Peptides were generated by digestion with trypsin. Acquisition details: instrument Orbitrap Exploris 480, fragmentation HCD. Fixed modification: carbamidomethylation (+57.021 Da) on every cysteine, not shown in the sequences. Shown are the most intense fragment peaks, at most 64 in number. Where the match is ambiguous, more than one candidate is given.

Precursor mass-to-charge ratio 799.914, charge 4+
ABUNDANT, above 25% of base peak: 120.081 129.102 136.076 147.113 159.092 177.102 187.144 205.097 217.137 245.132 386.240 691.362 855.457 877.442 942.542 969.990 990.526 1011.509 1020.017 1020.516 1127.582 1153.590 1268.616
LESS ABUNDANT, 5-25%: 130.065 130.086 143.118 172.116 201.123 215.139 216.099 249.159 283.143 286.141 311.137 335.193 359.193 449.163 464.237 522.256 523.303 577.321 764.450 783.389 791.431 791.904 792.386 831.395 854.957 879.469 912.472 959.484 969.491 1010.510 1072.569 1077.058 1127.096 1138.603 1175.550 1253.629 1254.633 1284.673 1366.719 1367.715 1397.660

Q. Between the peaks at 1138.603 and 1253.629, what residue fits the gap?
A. The step is 115.026; aspartate (D) has residue mass 115.027 and matches it.

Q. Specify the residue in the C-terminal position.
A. Lysine, K.

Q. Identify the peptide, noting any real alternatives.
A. MLVDSLGDITITNDGATLLDKMDLQHPAAK [0.99]

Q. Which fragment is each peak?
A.
  217.14 a2
  386.24 y4
  1020.52 y19^2 13C
  245.13 b2
  129.10 y1-H2O
  969.99 y18^2 13C
  1020.02 y19^2
  855.46 y16^2 13C
  147.11 y1
  1011.51 y19-NH3^2
  831.40 b8
  854.96 y16^2
  912.47 y17^2
  969.49 y18^2
  201.12 y2-NH3
  1254.63 y11 13C
  1010.51 y9
  1253.63 y11
  1367.72 y12 13C
  130.09 y1-NH3
  1138.60 y10
  1366.72 y12
  1127.10 y21^2
  523.30 y5
  764.45 y7
  879.47 y8
  286.14 LGD internal